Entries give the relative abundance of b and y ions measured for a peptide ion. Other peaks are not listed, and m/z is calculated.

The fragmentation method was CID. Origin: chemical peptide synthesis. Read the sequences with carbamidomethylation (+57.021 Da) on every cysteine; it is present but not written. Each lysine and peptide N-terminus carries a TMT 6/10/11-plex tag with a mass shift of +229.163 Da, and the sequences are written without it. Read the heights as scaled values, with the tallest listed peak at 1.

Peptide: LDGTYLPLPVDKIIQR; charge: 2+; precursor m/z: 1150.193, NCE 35
343.254 0.035 [b_1+]
416.262 0.035 [y_3+]
458.281 0.186 [b_2+]
515.303 0.047 [b_3+]
529.346 0.023 [y_4+]
599.379 0.047 [y_8++]
616.350 0.081 [b_4+]
704.448 0.081 [y_10++]
760.990 0.058 [y_11++]
779.414 0.337 [b_5+]
842.522 0.058 [y_12++]
886.604 0.593 [y_5+]
892.498 0.604 [b_6+]
921.556 0.674 [y_14++]
942.566 0.035 [b_13++]
979.070 0.140 [y_15++]
989.551 0.105 [b_7+]
999.108 0.093 [b_14++]
1001.630 0.070 [y_6+]
1063.137 0.244 [b_15++]
1100.699 0.035 [y_7+]
1102.635 0.407 [b_8+]
1197.752 0.291 [y_8+]
1199.687 0.047 [b_9+]
1298.756 0.047 [b_10+]
1310.836 0.035 [y_9+]
1407.889 1.000 [y_10+]
1413.783 0.267 [b_11+]
1520.973 0.221 [y_11+]
1684.036 0.070 [y_12+]
1785.084 0.023 [y_13+]
1842.105 0.267 [y_14+]
1884.125 0.023 [b_13+]
1957.132 0.023 [y_15+]

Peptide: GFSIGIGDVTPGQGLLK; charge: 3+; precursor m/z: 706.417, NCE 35
301.726 0.012 [y_3++]
330.236 0.024 [y_4++]
376.276 0.622 [y_1+]
394.266 0.049 [y_5++]
434.260 0.037 [b_2+]
471.303 1.000 [y_7++]
489.360 0.463 [y_2+]
521.827 0.305 [y_8++]
571.361 0.073 [y_9++]
602.444 0.207 [y_3+]
628.874 0.159 [y_10++]
634.376 0.110 [b_4+]
657.385 0.134 [y_11++]
659.465 0.915 [y_4+]
691.398 0.256 [b_5+]
713.927 0.024 [y_12++]
742.438 0.073 [y_13++]
787.524 0.049 [y_5+]
798.980 0.073 [y_14++]
804.482 0.122 [b_6+]
842.496 0.024 [y_15++]
844.545 0.073 [y_6+]
861.503 0.073 [b_7+]
941.598 0.646 [y_7+]
976.530 0.098 [b_8+]
1042.646 0.146 [y_8+]
1075.599 0.256 [b_9+]
1141.714 0.024 [y_9+]
1176.646 0.561 [b_10+]
1256.741 0.061 [y_10+]

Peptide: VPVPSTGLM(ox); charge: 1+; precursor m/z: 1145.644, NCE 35
329.239 0.050 [b_1+]
426.291 0.040 [b_2+]
437.206 0.040 [y_4+]
524.238 0.020 [y_5+]
525.360 0.540 [b_3+]
621.291 0.870 [y_6+]
622.413 0.050 [b_4+]
709.445 0.090 [b_5+]
720.360 0.010 [y_7+]
810.492 0.140 [b_6+]
817.412 1.000 [y_8+]
867.514 0.100 [b_7+]
980.598 0.620 [b_8+]

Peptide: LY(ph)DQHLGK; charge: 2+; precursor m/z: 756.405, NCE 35
343.254 0.060 [b_1+]
376.276 0.250 [y_1+]
433.297 0.370 [y_2+]
463.766 0.020 [y_6++]
540.260 0.010 [b_6++]
546.381 0.270 [y_3+]
568.771 0.010 [b_7++]
585.281 0.070 [y_7++]
586.284 0.090 [b_2+]
683.440 0.280 [y_4+]
701.311 1.000 [b_3+]
811.499 0.510 [y_5+]
829.369 0.170 [b_4+]
926.526 0.070 [y_6+]
966.428 0.280 [b_5+]
1079.512 0.240 [b_6+]
1136.534 0.150 [b_7+]
1169.555 0.070 [y_7+]

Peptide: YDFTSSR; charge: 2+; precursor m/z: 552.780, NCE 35
175.119 0.090 [y_1+]
262.151 0.020 [y_2+]
349.183 0.010 [y_3+]
393.234 0.090 [b_1+]
450.231 0.030 [y_4+]
508.260 1.000 [b_2+]
597.299 0.930 [y_5+]
655.329 0.110 [b_3+]
712.326 0.180 [y_6+]
756.377 0.160 [b_4+]
843.409 0.150 [b_5+]
930.441 0.130 [b_6+]

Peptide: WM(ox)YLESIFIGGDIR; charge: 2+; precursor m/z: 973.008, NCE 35
288.203 0.750 [y_2+]
416.250 0.250 [b_1+]
777.425 0.500 [y_7+]
839.432 0.500 [b_4+]
977.541 0.250 [y_9+]
1106.584 0.500 [y_10+]
1219.668 0.250 [y_11+]
1315.659 0.250 [b_8+]
1382.731 0.250 [y_12+]
1657.813 1.000 [b_12+]

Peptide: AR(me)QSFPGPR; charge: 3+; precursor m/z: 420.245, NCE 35
165.100 0.070 [y_3++]
175.119 0.100 [y_1+]
213.627 0.170 [y_4++]
236.166 0.230 [b_2++]
272.172 0.140 [y_2+]
287.161 0.040 [y_5++]
300.195 0.080 [b_3++]
301.207 0.160 [b_1+]
329.193 0.280 [y_3+]
330.677 0.060 [y_6++]
343.711 0.140 [b_4++]
394.706 0.270 [y_7++]
417.245 0.510 [b_5++]
426.246 1.000 [y_4+]
465.772 0.100 [b_6++]
471.324 0.080 [b_2+]
479.764 0.060 [y_8++]
494.282 1.000 [b_7++]
542.809 0.230 [b_8++]
573.314 0.120 [y_5+]
599.383 0.020 [b_3+]
660.346 0.120 [y_6+]
686.415 0.010 [b_4+]
788.405 0.120 [y_7+]
833.483 0.040 [b_5+]
987.557 0.020 [b_7+]

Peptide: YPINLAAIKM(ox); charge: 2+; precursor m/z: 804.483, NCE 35
393.234 0.710 [b_1+]
490.286 0.030 [b_2+]
523.311 0.120 [y_2+]
603.370 0.100 [b_3+]
608.370 0.050 [y_9++]
636.395 0.080 [y_3+]
707.432 0.230 [y_4+]
717.413 0.150 [b_4+]
721.960 1.000 [b_9++]
778.469 0.160 [y_5+]
830.497 0.160 [b_5+]
891.553 0.070 [y_6+]
901.534 0.160 [b_6+]
972.572 0.180 [b_7+]
1005.596 0.100 [y_7+]
1085.656 0.220 [b_8+]
1118.681 0.030 [y_8+]
1215.733 0.860 [y_9+]

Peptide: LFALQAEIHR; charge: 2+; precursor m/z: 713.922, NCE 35
312.178 0.040 [y_2+]
313.174 0.010 [y_5++]
343.254 0.450 [b_1+]
377.204 0.020 [y_6++]
425.262 0.210 [y_3+]
469.264 0.010 [y_8++]
490.323 0.190 [b_2+]
542.799 0.030 [y_9++]
554.305 0.050 [y_4+]
561.360 0.220 [b_3+]
625.342 0.130 [y_5+]
626.866 0.110 [b_9++]
674.444 0.210 [b_4+]
753.400 0.110 [y_6+]
802.502 0.160 [b_5+]
866.484 0.160 [y_7+]
873.540 0.130 [b_6+]
937.521 0.220 [y_8+]
1002.582 0.310 [b_7+]
1084.590 1.000 [y_9+]
1115.666 0.210 [b_8+]
1252.725 0.160 [b_9+]